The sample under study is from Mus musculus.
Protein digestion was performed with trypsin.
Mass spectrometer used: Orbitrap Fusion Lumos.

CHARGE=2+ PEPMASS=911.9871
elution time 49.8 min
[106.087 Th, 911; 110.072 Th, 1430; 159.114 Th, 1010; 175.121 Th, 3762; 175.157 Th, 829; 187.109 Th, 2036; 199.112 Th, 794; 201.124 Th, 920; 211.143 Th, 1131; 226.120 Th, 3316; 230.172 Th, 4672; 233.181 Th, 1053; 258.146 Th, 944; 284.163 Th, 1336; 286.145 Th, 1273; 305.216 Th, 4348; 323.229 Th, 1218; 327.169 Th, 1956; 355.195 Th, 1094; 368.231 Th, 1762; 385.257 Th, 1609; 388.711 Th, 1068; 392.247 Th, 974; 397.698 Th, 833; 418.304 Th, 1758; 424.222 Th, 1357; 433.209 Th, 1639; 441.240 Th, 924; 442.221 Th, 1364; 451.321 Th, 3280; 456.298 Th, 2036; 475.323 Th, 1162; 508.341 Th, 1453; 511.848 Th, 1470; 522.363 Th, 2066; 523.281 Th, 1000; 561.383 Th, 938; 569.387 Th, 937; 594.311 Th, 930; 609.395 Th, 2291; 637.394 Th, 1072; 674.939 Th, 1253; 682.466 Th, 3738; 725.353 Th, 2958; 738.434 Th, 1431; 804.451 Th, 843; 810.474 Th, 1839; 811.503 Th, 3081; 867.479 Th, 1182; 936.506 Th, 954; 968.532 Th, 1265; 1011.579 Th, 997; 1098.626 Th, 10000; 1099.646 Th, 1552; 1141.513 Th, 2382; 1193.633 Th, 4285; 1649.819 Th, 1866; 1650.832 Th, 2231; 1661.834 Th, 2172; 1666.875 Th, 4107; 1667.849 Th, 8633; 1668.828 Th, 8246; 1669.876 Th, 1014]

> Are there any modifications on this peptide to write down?
Yes. Modification list: a TMTpro tag on the N-terminus.

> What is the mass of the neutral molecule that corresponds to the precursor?
Computed: 1821.960 Da. Method: (m/z − 1.00728) × 2.

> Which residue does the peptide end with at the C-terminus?
R, arginine.

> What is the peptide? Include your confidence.
- [TMTpro]-SSMDSAEELLAPLR, 99%

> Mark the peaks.
y1+	175.121
cleaved tag	305.216
y3-NH3+	368.231
y3+	385.257
b1+	392.247
y4+	456.298
y5+	569.387
y6+	682.466
b4+	725.353
y7+	811.503
y9+	1011.579
y10+	1098.626
b8+	1141.513

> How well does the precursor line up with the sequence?
The theoretical m/z is 911.9806, which gives an error of +7.1 ppm.

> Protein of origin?
Glycine--tRNA ligase (Gars1, Q9CZD3), residues 45 to 58 (not unique: other genes encoding it, 1).

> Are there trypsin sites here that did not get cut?
Zero.